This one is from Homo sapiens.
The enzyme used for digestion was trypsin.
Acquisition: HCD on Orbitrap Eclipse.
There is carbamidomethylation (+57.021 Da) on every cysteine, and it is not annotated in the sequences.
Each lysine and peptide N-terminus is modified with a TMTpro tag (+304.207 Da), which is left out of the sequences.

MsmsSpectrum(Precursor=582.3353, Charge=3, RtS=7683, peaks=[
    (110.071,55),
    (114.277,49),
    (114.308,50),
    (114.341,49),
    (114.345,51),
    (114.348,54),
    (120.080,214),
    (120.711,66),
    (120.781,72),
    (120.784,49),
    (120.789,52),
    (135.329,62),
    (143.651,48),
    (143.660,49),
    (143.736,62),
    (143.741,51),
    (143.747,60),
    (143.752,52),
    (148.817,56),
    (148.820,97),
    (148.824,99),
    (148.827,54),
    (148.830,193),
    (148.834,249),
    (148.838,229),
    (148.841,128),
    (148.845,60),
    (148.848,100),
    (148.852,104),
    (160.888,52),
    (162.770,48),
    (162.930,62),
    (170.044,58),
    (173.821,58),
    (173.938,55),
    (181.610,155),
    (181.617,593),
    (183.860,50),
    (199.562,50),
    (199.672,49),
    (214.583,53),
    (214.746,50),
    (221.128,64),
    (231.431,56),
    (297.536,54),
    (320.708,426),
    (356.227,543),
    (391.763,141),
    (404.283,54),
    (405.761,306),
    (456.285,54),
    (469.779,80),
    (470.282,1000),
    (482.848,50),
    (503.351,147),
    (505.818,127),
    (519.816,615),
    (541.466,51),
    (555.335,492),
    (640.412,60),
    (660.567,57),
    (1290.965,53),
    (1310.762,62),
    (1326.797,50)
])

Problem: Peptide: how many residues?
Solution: Peptide length = 14 residues.

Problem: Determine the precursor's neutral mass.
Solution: Applying (m/z − 1.00728) × 3 yields 1743.984 Da.

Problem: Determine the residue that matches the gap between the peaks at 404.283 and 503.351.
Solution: The difference is 99.068, which corresponds to valine (V), residue mass 99.068.

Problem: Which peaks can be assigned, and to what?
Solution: {"110.071": "imm. H", "120.080": "imm. F", "320.708": "b3++", "356.227": "b4++", "404.283": "b1+", "405.761": "b5++", "470.282": "b6++", "503.351": "b2+", "519.816": "b7++", "555.335": "b8++", "640.412": "b3+"}

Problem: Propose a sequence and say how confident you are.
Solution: VVHAVEVALATFNA, confident, 99%

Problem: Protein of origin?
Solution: Alpha-2-HS-glycoprotein (AHSG, P12763, Bos taurus), residues 160 to 173.

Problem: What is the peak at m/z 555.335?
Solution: The peak at m/z 555.335 is assigned to b8++, which represents the first 8 residues (VVHAVEVA), charge 2+.